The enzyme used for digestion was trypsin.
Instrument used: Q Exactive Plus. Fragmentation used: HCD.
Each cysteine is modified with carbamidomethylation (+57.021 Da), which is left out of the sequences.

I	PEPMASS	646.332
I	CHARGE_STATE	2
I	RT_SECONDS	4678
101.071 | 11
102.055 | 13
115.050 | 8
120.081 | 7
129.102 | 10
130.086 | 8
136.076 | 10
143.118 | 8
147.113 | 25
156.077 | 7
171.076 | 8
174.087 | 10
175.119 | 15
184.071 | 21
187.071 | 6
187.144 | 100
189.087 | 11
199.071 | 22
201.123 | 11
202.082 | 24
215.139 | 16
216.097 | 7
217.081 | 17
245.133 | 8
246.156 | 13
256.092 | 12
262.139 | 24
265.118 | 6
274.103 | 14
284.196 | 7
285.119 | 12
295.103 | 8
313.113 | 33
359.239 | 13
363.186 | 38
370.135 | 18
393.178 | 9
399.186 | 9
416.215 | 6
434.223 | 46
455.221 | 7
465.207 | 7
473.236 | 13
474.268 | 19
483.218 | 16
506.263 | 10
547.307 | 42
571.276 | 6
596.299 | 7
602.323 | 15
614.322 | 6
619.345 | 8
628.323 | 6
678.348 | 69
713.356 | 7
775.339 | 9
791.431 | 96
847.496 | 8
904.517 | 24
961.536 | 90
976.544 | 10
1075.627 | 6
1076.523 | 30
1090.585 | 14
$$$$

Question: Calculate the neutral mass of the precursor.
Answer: 1290.649 Da, obtained as 2 × (m/z − 1.00728).

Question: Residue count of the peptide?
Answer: 13 residues long.

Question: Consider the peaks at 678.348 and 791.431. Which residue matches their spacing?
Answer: Gap: 113.083 | Match: leucine or isoleucine (L/I) | Residue mass: 113.084

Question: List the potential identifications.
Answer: GGSEGLLMLATDK
Assignment confidence: near certain, 99%

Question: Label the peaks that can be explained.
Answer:
mz,ion
147.11,y1
262.14,y2
363.19,y3
434.22,y4
547.31,y5
678.35,y6
791.43,y7
904.52,y8
961.54,y9
1090.59,y10
115.05,b2
202.08,b3
129.10,y1-H2O
130.09,y1-NH3
416.22,y4-H2O
184.07,b3-H2O
313.11,b4-H2O
370.14,b5-H2O
483.22,b6-H2O
596.30,b7-H2O
174.09,a3
187.07,internal EG
189.09,internal SE-CO
199.07,internal SE-H2O
217.08,internal SE
245.13,internal LM
256.09,internal GSE-H2O
274.10,internal GSE
284.20,internal GLL
102.06,immonium E

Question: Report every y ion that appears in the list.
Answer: y1, y2, y3, y4, y5, y6, y7, y8, y9 and y10.

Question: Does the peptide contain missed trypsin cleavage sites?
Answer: No site was missed.

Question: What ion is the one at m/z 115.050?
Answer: That peak, m/z 115.050, is b2: the first 2 residues (GG), charge 1+.